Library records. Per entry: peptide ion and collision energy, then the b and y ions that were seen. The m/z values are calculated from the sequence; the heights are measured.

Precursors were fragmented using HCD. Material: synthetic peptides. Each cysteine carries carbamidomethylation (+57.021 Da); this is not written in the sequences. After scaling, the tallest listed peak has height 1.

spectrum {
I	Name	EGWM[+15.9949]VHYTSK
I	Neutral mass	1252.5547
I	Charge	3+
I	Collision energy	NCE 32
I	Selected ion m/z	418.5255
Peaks
441.213=1.000 [y7^2+]  498.256=0.709 [y4]  635.315=0.698 [y5]  318.161=0.685 [y5^2+]
335.193=0.405 [y3]  234.145=0.401 [y2]  147.113=0.371 [y1]  367.695=0.368 [y6^2+]
734.383=0.238 [y6]  881.419=0.119 [y7]  534.253=0.106 [y8^2+]  562.763=0.064 [y9^2+]
249.632=0.032 [y4^2+]  460.192=0.024 [b7^2+]  187.071=0.017 [b2]
}

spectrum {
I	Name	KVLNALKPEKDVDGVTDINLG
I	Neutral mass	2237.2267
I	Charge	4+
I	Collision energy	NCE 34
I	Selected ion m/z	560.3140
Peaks
608.335=1.000 [b17^3+]  911.999=0.626 [b17^2+]  189.123=0.466 [y2]  803.962=0.199 [b15^2+]
639.419=0.164 [b6]  754.428=0.149 [b14^2+]  536.310=0.143 [b15^3+]  725.917=0.133 [b13^2+]
767.514=0.115 [b7]  228.171=0.095 [b2]  968.541=0.082 [b18^2+]  341.255=0.078 [b3]
569.993=0.077 [b16^3+]  668.403=0.072 [b12^2+]  526.335=0.065 [b5]  503.287=0.061 [b14^3+]
854.486=0.054 [b16^2+]  384.261=0.027 [b7^2+]  484.280=0.026 [b13^3+]  646.030=0.025 [b18^3+]
731.393=0.023 [y7]  684.044=0.022 [b19^3+]  303.166=0.022 [y3]  618.869=0.022 [b11^2+]
455.298=0.021 [b4]
}

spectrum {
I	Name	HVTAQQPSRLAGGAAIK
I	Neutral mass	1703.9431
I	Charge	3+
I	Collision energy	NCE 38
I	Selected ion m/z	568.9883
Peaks
237.135=1.000 [b2]  147.113=0.590 [y1]  687.865=0.347 [b14^2+]  1040.621=0.256 [y11]
652.347=0.247 [b13^2+]  260.197=0.234 [y2]  734.915=0.231 [y15^2+]  723.384=0.115 [b15^2+]
537.278=0.094 [b5]  784.449=0.085 [y16^2+]  665.337=0.075 [b6]  331.234=0.067 [y3]
684.391=0.063 [y14^2+]  595.325=0.058 [b11^2+]  338.182=0.057 [b3]  409.219=0.056 [b4]
1168.680=0.052 [y12]  516.314=0.048 [y6]  503.265=0.046 [b9^2+]  559.807=0.045 [b10^2+]
1296.738=0.044 [y13]  520.814=0.043 [y11^2+]  623.836=0.042 [b12^2+]  1445.761=0.019 [b15]
648.873=0.016 [y13^2+]  459.293=0.015 [y5]
}

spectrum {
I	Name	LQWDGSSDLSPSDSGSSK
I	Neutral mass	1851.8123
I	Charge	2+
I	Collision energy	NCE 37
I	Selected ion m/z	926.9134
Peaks
764.342=1.000 [y8]  242.150=0.457 [b2]  851.374=0.411 [y9]  465.230=0.375 [y5]
964.458=0.149 [y10]  580.257=0.134 [y6]  378.198=0.128 [y4]  1310.571=0.106 [y14]
667.289=0.097 [y7]  1166.517=0.096 [y12]  234.145=0.072 [y2]  321.177=0.070 [y3]
1079.485=0.067 [y11]  1425.598=0.063 [y15]  1253.549=0.037 [y13]  147.113=0.036 [y1]
1611.677=0.036 [y16]  428.229=0.023 [b3]  543.256=0.011 [b4]  889.369=0.007 [b8]
}

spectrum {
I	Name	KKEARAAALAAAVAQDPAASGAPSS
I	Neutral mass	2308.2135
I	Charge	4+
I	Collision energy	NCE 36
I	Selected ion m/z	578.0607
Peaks
576.846=1.000 [b12^2+]  290.135=0.501 [y3]  626.380=0.483 [b13^2+]  129.102=0.471 [b2^2+]
541.327=0.463 [b11^2+]  783.442=0.257 [b16^2+]  661.899=0.193 [b14^2+]  106.050=0.152 [y1]
505.809=0.151 [b10^2+]  744.352=0.088 [y9]  578.660=0.080 [b18^3+]  193.082=0.078 [y2]
554.981=0.068 [b17^3+]  725.928=0.064 [b15^2+]  522.630=0.054 [b16^3+]  470.290=0.039 [b9^2+]
1152.685=0.036 [b12]  417.923=0.024 [b13^3+]  867.487=0.022 [b18^2+]  1081.648=0.021 [b11]
1010.611=0.020 [b10]  441.602=0.015 [b14^3+]  602.339=0.013 [b19^3+]  361.172=0.013 [y4]
413.748=0.013 [b8^2+]  257.197=0.011 [b2]
}

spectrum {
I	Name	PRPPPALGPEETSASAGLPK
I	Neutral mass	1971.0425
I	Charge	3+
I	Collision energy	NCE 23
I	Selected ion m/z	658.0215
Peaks
593.801=1.000 [y12^2+]  622.312=0.730 [y13^2+]  859.952=0.604 [y18^2+]  786.462=0.599 [b8]
571.304=0.564 [b11^2+]  729.441=0.551 [b7]  730.409=0.531 [y8]  621.828=0.456 [b12^2+]
254.161=0.447 [b2]  831.457=0.433 [y9]  864.949=0.398 [b18^2+]  244.166=0.312 [y2]
643.377=0.278 [y7]  616.357=0.269 [b6]  506.782=0.256 [b10^2+]  960.500=0.254 [y10]
665.344=0.240 [b13^2+]  572.340=0.227 [y6]  393.735=0.218 [b8^2+]  700.862=0.179 [b14^2+]
678.854=0.155 [y14^2+]  1186.595=0.127 [y12]  808.407=0.112 [b17^2+]  1243.616=0.097 [y13]
365.224=0.091 [b7^2+]  779.897=0.083 [b16^2+]  1089.542=0.073 [y11]  744.378=0.069 [b15^2+]
485.308=0.055 [y5]  414.271=0.054 [y4]  442.261=0.053 [b9^2+]  357.250=0.037 [y3]
1012.557=0.034 [b10]  416.232=0.033 [y9^2+]  308.682=0.032 [b6^2+]  1141.600=0.029 [b11]
480.753=0.012 [y10^2+]  147.113=0.011 [y1]
}